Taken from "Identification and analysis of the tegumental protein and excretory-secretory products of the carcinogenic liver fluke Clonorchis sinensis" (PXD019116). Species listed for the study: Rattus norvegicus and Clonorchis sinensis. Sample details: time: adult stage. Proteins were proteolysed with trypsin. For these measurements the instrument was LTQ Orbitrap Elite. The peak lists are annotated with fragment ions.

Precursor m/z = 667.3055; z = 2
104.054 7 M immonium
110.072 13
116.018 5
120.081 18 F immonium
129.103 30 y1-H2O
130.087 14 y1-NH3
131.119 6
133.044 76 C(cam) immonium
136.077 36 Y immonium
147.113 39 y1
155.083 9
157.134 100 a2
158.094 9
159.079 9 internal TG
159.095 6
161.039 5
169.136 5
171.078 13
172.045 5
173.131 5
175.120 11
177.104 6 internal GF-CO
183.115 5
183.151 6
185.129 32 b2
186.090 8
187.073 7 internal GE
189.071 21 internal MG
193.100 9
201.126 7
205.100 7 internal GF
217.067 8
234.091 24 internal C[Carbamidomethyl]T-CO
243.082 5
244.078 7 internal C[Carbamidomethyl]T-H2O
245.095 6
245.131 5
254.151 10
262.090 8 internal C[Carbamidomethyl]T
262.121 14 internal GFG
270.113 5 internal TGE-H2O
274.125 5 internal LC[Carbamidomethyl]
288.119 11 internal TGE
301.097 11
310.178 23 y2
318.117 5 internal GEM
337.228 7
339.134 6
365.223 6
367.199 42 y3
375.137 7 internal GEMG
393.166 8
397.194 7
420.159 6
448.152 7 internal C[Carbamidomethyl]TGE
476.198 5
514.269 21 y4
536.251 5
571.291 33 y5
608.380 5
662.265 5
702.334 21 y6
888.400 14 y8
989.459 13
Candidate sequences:
1) ALC[Carbamidomethyl]TGEMGFGYK	99%
Theoretical neutral mass: 1332.5842 Da; Error: +9.1 ppm; Explained intensity: 73%; Cleavages seen: 8 of 11; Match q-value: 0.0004; Neutral mass: 1332.596 Da; Order not shown by the fragments: A1-L2, C3-T4, G5-E6